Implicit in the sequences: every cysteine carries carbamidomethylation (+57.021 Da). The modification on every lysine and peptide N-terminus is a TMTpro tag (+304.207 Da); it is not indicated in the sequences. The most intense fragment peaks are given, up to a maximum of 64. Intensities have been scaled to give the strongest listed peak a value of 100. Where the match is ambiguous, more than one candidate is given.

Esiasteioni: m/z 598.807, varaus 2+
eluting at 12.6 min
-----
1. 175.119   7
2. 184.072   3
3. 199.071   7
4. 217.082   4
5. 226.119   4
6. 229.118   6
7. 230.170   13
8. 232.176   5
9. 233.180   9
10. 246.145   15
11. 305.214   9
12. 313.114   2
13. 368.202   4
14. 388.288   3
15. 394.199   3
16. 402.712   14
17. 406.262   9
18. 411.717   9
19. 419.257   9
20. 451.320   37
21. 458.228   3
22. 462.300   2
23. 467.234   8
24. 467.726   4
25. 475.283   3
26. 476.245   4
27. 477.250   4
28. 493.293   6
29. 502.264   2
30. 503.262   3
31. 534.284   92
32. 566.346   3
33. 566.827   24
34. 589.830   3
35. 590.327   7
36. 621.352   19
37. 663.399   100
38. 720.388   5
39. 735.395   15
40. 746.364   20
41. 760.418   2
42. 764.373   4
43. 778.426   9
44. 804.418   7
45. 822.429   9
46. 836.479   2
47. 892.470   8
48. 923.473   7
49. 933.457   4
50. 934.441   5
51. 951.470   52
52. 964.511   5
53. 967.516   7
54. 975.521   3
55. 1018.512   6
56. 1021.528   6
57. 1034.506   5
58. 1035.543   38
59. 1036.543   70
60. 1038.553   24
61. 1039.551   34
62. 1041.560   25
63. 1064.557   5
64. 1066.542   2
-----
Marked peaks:
ion	m/z
y2 +LN	246.145
b1 +T	406.262
b2 +S	493.293
b3 +Q	621.352
b4 +N	735.395
b5 +S	822.429
b6 +E	951.470
b7 +L	1064.557
y2-NH3	229.118
b2-H2O	475.283
b5-H2O	804.418
b6-H2O	933.457
b6-NH3	934.441
a6	923.473
intact tag	305.214
Suggested sequence: TSQNSELN
Assignment confidence: 99%
PTMs: only the fixed ones
Calculated mass: 1195.6005 Da
Explained intensity: 20%
Protein match: Keratin, type II cytoskeletal 2 epidermal (KRT2, P35908)
Organism: Homo sapiens
Residues whose order the peaks leave open: none

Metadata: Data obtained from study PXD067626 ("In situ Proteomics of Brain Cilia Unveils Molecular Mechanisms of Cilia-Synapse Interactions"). Derived from Mus musculus. Sample conditions: extract: streptavidin-enriched biotinylated proteins; fraction: fraction 1. The digestion used trypsin. MS2 fragmentation method: HCD.